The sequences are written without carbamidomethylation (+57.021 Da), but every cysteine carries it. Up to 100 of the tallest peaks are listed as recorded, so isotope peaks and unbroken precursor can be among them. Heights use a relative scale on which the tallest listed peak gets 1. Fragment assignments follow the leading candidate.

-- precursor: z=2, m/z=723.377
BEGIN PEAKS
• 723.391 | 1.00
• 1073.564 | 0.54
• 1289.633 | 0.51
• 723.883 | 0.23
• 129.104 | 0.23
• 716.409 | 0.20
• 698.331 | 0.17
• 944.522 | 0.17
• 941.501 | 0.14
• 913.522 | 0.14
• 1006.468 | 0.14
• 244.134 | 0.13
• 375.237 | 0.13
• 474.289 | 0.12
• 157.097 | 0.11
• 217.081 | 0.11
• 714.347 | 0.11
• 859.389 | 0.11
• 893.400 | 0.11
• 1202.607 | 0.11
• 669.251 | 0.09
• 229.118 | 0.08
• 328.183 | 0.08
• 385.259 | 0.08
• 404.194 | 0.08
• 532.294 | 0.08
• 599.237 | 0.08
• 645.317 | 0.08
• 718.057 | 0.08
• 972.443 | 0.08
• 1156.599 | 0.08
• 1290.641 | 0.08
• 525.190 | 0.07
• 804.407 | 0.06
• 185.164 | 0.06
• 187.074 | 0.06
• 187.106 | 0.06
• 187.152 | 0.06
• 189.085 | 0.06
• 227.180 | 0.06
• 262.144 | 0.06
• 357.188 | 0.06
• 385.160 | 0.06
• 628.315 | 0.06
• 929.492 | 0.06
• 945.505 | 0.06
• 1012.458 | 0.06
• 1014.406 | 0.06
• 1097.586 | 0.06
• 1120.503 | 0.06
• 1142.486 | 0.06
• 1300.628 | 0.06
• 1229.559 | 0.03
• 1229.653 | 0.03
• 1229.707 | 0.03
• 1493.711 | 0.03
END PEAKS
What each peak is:
262.144 y2
474.289 y4
716.409 y6
944.522 y8
1073.564 y9
1202.607 y10
1289.633 y11
645.317 y11 2+
157.097 b2
972.443 b9
599.237 b6-H2O
129.104 a2
187.106 internal VS
189.085 internal SE-CO
217.081 internal SE
229.118 internal DI
328.183 internal VLD
1290.641 y11 isotope
Proposed sequence: GVSEEDIEIVLDK
Probability correct: 90%
Modifications: none
Intensity explained: 41%
Backbone bonds with an ion: 7 of 12
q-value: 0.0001
Measured neutral mass: 1444.739 Da
Order taken from the database: G1-V2, D6-I7, E8-I9, V10-L11, D12-K13

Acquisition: In terms of species, the sample is from Actinidia chinensis. Sample conditions: material: extracellular vesicles from pollen; treatment: germinated pollen; medium: germination medium (10% sucrose, boric acid, calcium nitrate). Proteins were subjected to digestion with trypsin. Analysis was carried out on TripleTOF 6600.